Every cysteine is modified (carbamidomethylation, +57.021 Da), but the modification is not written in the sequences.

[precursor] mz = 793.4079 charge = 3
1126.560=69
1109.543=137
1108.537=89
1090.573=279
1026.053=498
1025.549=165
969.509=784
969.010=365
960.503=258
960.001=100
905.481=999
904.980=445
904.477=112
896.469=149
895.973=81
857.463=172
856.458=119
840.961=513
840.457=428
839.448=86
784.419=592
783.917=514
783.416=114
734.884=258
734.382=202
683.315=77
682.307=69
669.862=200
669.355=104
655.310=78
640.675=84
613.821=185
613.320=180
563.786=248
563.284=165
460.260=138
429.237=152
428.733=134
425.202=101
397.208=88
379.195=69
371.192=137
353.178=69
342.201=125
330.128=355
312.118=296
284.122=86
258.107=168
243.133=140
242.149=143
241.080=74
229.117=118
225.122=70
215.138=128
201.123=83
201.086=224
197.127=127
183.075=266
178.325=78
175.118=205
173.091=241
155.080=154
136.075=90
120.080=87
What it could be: {"EAELQEIVQ(deam)LVGPDALPDRER": "85%"}
Modifications: deamidation on Q9; Chemical formula: C102H168N28O37; Share of listed intensity explained: 26%; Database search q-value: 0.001; From protein: A-type ATP synthase subunit A (atpA, Q6LYE7); Residues: 467-487; Observed mass: 2377.202 Da; Residues the ladder does not order: E1-A2, L4-Q5, E6-I7, V8-Q9, L10-V11, G12-D14, A15-D18, R19-E20
Peak assignments:
1126.560=69 [unassigned]
1109.543=137 [unassigned]
1108.537=89 [y10-NH3+]
1090.573=279 [unassigned]
1026.053=498 [unassigned]
1025.549=165 [unassigned]
969.509=784 [unassigned]
969.010=365 [unassigned]
960.503=258 [unassigned]
960.001=100 [y17-NH3++]
905.481=999 [unassigned]
904.980=445 [unassigned]
904.477=112 [y16++]
896.469=149 [unassigned]
895.973=81 [unassigned]
857.463=172 [unassigned]
856.458=119 [y7+]
840.961=513 [unassigned]
840.457=428 [unassigned]
839.448=86 [unassigned]
784.419=592 [unassigned]
783.917=514 [unassigned]
783.416=114 [y14++]
734.884=258 [unassigned]
734.382=202 [unassigned]
683.315=77 [unassigned]
682.307=69 [b6-H2O+]
669.862=200 [unassigned]
669.355=104 [y12++]
655.310=78 [y5-NH3+]
640.675=84 [unassigned]
613.821=185 [unassigned]
613.320=180 [unassigned]
563.786=248 [unassigned]
563.284=165 [y10++]
460.260=138 [y3+]
429.237=152 [unassigned]
428.733=134 [y7++]
425.202=101 [b4-H2O+]
397.208=88 [int PDAL]
379.195=69 [unassigned]
371.192=137 [int ELQ]
353.178=69 [int ELQ-H2O]
342.201=125 [int EIV]
330.128=355 [b3+]
312.118=296 [b3-H2O+]
284.122=86 [int PDA]
258.107=168 [unassigned]
243.133=140 [unassigned]
242.149=143 [unassigned]
241.080=74 [unassigned]
229.117=118 [unassigned]
225.122=70 [unassigned]
215.138=128 [unassigned]
201.123=83 [unassigned]
201.086=224 [b2+]
197.127=127 [unassigned]
183.075=266 [b2-H2O+]
178.325=78 [unassigned]
175.118=205 [y1+]
173.091=241 [a2+]
155.080=154 [unassigned]
136.075=90 [unassigned]
120.080=87 [unassigned]

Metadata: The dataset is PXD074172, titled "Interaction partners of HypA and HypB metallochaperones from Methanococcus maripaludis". Taxonomy: Methanococcus maripaludis. Conditions of this sample: material: Strep-Tactin affinity-purified protein complexes. Protease: trypsin. The spectra were recorded on Orbitrap Fusion Lumos.